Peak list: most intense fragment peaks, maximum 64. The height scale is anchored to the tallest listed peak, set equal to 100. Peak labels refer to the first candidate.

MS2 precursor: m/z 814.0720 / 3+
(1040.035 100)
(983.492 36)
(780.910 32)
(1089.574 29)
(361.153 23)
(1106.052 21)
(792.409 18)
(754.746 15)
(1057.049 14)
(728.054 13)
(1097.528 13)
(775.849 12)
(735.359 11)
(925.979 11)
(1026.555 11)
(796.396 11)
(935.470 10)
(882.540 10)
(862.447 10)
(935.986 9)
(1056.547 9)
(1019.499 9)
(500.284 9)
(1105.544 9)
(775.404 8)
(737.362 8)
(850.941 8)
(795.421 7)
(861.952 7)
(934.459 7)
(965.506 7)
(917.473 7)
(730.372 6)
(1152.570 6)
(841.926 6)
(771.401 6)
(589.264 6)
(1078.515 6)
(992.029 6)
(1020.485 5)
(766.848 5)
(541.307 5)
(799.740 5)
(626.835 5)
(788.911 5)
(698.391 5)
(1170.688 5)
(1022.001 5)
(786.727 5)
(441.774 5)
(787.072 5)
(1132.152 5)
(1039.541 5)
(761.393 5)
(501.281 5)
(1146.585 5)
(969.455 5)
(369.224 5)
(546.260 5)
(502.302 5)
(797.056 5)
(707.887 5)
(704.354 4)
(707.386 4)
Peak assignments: none made
Suggested sequence: no reliable match
Observed mass: 2439.194 Da

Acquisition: The sample was digested using trypsin. Spectra were acquired by CID fragmentation; the instrument was LTQ Orbitrap Velos.